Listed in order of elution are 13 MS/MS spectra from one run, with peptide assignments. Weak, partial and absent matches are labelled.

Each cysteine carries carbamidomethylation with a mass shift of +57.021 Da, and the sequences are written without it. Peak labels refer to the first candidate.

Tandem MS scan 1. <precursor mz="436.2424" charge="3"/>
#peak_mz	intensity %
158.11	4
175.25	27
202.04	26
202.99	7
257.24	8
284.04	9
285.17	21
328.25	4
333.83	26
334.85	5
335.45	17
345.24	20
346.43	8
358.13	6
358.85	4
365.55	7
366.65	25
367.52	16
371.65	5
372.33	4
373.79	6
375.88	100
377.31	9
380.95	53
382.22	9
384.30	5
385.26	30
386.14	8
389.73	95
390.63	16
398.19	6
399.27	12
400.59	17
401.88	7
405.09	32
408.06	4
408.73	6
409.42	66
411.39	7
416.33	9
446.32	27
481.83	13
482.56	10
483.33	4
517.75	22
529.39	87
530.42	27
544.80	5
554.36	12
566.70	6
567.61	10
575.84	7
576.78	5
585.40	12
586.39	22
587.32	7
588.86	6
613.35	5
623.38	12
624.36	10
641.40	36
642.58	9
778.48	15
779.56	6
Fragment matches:
y1: 175.25
y3: 345.24
y4: 416.33
y5: 529.39
y6^2: 333.83
y7^2: 377.31
y11^2: 575.84
b5: 554.36
b6: 641.40
b7: 778.48
b7^2: 389.73
b8^2: 446.32
b9^2: 481.83
y2-17: 257.24
y3-17: 328.25
y4-17: 399.27
b3-18: 382.22
b6-18: 623.38
b7-18^2: 380.95
a3: 372.33
y5+i: 530.42
b6+i: 642.58
b7+i: 779.56
Peptide matches:
* RWGPGSHLAAVR, very strong

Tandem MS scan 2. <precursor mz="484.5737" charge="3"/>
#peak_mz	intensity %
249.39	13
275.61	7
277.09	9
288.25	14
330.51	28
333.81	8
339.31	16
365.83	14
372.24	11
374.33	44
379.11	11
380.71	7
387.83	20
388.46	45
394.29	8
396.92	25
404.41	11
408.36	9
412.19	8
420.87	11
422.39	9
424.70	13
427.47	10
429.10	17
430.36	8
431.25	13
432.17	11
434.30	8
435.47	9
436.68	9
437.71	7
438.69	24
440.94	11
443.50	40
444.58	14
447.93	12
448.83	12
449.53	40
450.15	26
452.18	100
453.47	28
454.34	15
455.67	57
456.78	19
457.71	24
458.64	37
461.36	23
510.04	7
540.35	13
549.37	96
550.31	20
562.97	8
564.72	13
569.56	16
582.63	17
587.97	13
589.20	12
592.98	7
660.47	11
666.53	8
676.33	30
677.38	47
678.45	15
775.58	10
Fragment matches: -
Peptide matches: unknown

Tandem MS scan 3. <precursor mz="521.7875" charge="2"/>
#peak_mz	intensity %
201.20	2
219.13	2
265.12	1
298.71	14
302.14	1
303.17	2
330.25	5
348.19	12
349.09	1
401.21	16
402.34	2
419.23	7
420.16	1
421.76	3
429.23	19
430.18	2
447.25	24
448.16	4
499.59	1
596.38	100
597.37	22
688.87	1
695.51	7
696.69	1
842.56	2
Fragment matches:
y3: 402.34
y5: 596.38
y5^2: 298.71
y6: 695.51
y7: 842.56
y7^2: 421.76
b3: 348.19
b4: 447.25
b3-18: 330.25
b4-18: 429.23
a4: 419.23
b4-18+i: 430.18
b4+i: 448.16
y5+i: 597.37
y6+i: 696.69
Peptide matches:
* EAFVPPVQR, very strong

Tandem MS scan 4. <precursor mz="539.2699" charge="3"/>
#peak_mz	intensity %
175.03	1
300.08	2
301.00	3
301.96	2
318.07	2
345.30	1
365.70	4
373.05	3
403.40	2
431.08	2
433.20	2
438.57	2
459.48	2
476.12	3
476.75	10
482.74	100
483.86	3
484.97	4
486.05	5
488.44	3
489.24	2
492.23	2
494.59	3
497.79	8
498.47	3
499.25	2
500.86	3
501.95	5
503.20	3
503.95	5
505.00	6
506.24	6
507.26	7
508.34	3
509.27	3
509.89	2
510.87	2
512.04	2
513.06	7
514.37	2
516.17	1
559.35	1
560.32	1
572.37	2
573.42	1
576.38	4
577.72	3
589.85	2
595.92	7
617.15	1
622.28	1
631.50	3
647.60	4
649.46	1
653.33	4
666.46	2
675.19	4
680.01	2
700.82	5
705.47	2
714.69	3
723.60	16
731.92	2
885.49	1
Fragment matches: -
Peptide matches: no peptide assigned

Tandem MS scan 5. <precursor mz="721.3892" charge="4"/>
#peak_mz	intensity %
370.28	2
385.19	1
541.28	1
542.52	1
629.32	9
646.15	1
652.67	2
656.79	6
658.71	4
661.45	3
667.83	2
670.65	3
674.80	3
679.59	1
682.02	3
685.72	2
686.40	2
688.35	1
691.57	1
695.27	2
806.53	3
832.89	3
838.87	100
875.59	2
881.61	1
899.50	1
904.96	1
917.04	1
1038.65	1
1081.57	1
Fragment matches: -
Peptide matches: unassigned

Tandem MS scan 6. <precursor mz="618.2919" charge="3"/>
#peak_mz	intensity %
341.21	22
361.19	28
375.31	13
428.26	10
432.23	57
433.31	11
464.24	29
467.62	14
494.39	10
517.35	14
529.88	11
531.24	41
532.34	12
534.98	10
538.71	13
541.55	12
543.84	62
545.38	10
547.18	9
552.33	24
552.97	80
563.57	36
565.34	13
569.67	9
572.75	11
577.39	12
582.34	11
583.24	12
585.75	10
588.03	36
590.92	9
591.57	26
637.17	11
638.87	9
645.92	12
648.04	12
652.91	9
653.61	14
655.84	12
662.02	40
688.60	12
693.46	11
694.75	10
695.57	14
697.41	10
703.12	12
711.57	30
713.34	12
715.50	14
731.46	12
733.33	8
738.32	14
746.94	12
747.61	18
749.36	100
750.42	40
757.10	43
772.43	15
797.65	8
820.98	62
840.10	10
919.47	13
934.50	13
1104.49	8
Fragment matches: -
Peptide matches: unknown

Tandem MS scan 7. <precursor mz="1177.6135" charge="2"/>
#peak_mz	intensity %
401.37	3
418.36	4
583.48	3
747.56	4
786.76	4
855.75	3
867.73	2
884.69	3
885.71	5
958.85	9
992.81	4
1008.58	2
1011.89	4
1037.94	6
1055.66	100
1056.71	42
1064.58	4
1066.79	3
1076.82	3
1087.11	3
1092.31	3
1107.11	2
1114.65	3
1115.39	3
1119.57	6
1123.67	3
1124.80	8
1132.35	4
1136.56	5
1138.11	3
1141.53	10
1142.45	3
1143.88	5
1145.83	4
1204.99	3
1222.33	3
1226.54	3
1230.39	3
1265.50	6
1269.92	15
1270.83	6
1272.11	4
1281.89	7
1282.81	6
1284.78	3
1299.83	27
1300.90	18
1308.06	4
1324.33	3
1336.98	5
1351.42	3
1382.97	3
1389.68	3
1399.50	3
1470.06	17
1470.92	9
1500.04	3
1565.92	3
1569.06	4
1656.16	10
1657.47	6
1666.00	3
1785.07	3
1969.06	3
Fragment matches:
y4: 418.36
y7: 747.56
y9: 958.85
y10: 1055.66
y12: 1269.92
y13: 1382.97
y14: 1470.06
y15: 1569.06
y16: 1656.16
y17: 1785.07
b9: 885.71
b13: 1299.83
y4-17: 401.37
b9-18: 867.73
b13-18: 1281.89
y10+i: 1056.71
y12+i: 1270.83
b13+i: 1300.90
y14+i: 1470.92
Peptide matches:
* KGSPAEESVSLTLPPNTVEGSVR, very strong

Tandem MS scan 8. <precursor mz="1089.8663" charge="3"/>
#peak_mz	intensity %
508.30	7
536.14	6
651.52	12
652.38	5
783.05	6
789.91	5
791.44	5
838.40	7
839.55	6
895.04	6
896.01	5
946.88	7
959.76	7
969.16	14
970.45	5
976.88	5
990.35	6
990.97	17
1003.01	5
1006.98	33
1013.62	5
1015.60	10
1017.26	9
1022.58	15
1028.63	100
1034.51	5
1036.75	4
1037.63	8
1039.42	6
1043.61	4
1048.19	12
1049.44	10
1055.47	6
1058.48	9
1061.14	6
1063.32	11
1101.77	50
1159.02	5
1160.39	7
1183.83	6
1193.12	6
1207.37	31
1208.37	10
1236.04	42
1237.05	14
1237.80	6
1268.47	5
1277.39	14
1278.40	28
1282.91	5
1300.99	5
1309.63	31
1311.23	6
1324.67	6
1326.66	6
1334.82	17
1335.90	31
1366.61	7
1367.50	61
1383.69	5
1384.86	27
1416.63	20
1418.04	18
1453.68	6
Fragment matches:
y18^2: 1015.60
y22^2: 1207.37
y23^2: 1236.04
y24^2: 1309.63
y25^2: 1366.61
y26^2: 1416.63
b5: 536.14
b6: 651.52
b20^2: 1063.32
b27^3: 969.16
y9-17: 970.45
b10-18: 1049.44
Peptide matches:
* ADLHVDM[Oxidation]GPDGNLQLLTSACRPTVQAQSTR, strong

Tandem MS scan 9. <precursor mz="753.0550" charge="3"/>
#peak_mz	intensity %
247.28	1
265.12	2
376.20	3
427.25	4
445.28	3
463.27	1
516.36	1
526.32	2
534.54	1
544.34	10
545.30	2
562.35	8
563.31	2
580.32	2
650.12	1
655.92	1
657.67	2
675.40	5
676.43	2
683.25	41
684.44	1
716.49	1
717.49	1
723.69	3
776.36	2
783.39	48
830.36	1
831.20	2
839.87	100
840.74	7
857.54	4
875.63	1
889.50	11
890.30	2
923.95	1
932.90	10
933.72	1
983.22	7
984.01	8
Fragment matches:
y12^2: 683.25
y14^2: 783.39
y15^2: 839.87
y17^2: 932.90
y18^2: 983.22
b5: 580.32
b3-18: 376.20
b5-18: 562.35
b6-18: 675.40
b5-18+i: 563.31
b6-18+i: 676.43
Peptide matches:
* EYTSVITVPNGGHWGKWGIR, strong

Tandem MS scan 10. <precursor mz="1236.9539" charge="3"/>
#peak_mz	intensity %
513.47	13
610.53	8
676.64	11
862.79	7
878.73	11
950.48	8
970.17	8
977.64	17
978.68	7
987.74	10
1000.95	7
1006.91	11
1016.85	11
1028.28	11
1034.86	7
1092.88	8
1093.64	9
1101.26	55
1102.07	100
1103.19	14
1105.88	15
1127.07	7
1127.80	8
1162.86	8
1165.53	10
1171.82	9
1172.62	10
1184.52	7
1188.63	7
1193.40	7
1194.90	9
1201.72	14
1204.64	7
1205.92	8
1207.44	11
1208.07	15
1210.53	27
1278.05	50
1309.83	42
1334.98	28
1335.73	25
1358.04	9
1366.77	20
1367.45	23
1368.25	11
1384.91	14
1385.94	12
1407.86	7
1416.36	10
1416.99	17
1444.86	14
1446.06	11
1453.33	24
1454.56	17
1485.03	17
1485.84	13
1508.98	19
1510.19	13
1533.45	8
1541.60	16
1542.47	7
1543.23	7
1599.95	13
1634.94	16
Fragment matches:
y9: 987.74
y20^2: 1101.26
y22^2: 1207.44
y25^2: 1366.77
y26^2: 1416.36
y27^2: 1485.03
y28^2: 1541.60
y28^3: 1028.28
b5: 513.47
b8: 878.73
b9: 977.64
b14: 1508.98
y13-17: 1444.86
b6-18: 610.53
b23-18^2: 1194.90
b9+i: 978.68
Peptide matches:
* ISIQADLHVDM[Oxidation]GPDGNLQLLTSACRPTVQAQSTR, strong

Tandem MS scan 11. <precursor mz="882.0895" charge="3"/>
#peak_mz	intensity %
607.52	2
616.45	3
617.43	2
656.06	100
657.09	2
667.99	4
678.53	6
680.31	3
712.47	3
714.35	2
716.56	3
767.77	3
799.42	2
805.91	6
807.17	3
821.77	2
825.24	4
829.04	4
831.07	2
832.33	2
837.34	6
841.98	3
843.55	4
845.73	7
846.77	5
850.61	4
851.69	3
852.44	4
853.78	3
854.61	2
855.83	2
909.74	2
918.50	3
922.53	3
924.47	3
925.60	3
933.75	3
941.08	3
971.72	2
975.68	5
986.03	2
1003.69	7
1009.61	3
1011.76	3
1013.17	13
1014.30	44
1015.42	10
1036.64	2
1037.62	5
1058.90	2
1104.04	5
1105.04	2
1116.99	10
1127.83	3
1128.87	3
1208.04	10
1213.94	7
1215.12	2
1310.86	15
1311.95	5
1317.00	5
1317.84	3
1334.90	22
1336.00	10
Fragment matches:
y6: 843.55
y7: 1003.69
y10: 1310.86
y10^2: 656.06
y17^2: 1116.99
b7: 850.61
b11: 1334.90
b12^2: 716.56
y10+i: 1311.95
b11+i: 1336.00
Peptide matches:
* EGLICYNKDQLPPICYNYEVR, strong

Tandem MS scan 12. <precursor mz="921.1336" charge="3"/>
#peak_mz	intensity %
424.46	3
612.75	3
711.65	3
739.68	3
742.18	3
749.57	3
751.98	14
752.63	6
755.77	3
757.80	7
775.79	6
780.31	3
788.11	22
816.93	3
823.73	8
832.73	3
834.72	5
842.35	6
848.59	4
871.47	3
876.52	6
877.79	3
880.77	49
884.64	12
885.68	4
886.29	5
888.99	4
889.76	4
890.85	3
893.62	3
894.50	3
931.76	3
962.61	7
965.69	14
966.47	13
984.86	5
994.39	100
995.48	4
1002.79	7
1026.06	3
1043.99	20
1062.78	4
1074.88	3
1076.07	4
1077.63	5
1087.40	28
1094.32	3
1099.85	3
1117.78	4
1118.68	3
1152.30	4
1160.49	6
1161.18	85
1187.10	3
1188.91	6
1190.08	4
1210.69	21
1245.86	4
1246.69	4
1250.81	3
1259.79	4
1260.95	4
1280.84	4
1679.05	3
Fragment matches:
y9: 1062.78
y13^2: 751.98
y15^2: 880.77
y17^2: 965.69
y18^2: 994.39
y19^2: 1043.99
y20^2: 1087.40
y23^2: 1260.95
b8: 775.79
b9: 832.73
b10: 931.76
b11: 1002.79
b12: 1188.91
b13: 1259.79
b24^2: 1245.86
b5-18: 424.46
b12+i: 1190.08
Peptide matches:
* AGITVFSVGVAWAPLDDLKDM[Oxidation]ASEPR, strong

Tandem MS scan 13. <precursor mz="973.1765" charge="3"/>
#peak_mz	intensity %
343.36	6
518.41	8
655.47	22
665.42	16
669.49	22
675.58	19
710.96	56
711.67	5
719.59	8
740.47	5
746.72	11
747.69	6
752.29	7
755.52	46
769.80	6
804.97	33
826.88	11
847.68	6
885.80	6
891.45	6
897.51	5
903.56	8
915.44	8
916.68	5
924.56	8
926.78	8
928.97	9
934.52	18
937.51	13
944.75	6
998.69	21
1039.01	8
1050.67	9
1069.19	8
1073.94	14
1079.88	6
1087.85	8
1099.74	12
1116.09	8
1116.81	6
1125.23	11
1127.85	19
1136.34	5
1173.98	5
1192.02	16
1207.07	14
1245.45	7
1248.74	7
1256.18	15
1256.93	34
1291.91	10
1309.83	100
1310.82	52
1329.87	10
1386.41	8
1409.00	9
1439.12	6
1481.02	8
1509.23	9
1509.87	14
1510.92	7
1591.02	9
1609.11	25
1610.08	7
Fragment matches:
y5: 669.49
y8: 998.69
y9: 1099.74
y11: 1309.83
y11^2: 655.47
y13^2: 740.47
y15^2: 826.88
y21^2: 1192.02
b6: 665.42
b14: 1509.87
b14^2: 755.52
b15^2: 804.97
b21^2: 1125.23
b22^2: 1207.07
b23^2: 1256.18
b25^2: 1386.41
b5-18: 518.41
b13-18^2: 710.96
b14-18^2: 746.72
b21-18^2: 1116.09
a8: 897.51
y23^2 or b24^2: 1329.87
y25^2 or y12: 1409.00
y11+i: 1310.82
b14+i: 1510.92
Peptide matches:
* TASYLEPYDLLTAAVPITDTLYVM[Oxidation]LK, strong

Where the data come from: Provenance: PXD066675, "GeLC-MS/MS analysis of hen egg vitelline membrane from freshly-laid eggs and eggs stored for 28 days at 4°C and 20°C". The sample was sourced from Gallus gallus. The sample: strain: Lohmann Tradition laying hens; material: egg vitelline membrane; time: 28 days storage; treatment: storage at 4 °C. Digest: trypsin. Acquired on LTQ Orbitrap Velos. Fragment masses are of low resolution, good to about 0.5 m/z.